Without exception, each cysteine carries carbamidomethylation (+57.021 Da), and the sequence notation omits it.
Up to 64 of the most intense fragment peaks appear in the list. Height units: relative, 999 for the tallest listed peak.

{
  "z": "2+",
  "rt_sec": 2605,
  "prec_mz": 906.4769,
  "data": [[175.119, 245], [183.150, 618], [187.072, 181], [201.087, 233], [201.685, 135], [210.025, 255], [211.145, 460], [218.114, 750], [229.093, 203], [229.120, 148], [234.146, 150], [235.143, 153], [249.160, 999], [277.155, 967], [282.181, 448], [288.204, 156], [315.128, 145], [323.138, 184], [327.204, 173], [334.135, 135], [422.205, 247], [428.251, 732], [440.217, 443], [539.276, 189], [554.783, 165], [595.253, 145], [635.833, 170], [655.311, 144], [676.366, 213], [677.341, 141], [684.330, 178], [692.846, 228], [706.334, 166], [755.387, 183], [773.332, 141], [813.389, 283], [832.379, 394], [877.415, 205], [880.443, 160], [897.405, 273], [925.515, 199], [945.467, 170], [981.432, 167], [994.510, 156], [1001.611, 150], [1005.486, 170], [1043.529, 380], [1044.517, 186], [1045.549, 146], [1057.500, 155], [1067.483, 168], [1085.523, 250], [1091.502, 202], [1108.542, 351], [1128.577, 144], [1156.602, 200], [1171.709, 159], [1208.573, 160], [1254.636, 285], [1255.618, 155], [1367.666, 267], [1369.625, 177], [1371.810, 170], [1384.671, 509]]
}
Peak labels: 183.150 internal PL-CO; 201.087 y2-NH3; 211.145 internal PL; 218.114 y2; 229.093 internal NN; 249.160 a2; 277.155 b2; 282.181 internal PLA; 422.205 b3-H2O; 428.251 y4; 440.217 b3; 539.276 b4; 635.833 b10++; 684.330 b11-NH3++; 692.846 b11++; 1043.529 b8; 1156.602 b9; 1255.618 y11-H2O; 1367.666 b11-NH3; 1384.671 b11
Proposed peptides:
#1 YLYVDKNFINNPLAQ [high]
Modified residues: none
Theoretical neutral mass: 1810.9254 Da
Cleavages seen: 8 of 14
From protein: Myosin-9 (MYH9, P35579)
Protein positions: 9-23
Species: Homo sapiens
Neutral mass: 1810.939 Da
Termini: one end was not made by the enzyme

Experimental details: Derived from Homo sapiens. Sample details: strain: HEK293T; material: cells; genotype: overexpression of GFP-USF2; treatment: GFP-Trap pull-down (bait GFP-USF2); extract: GFP-Trap eluate. Proteins were digested with trypsin. These are HCD spectra acquired on Orbitrap Exploris 240.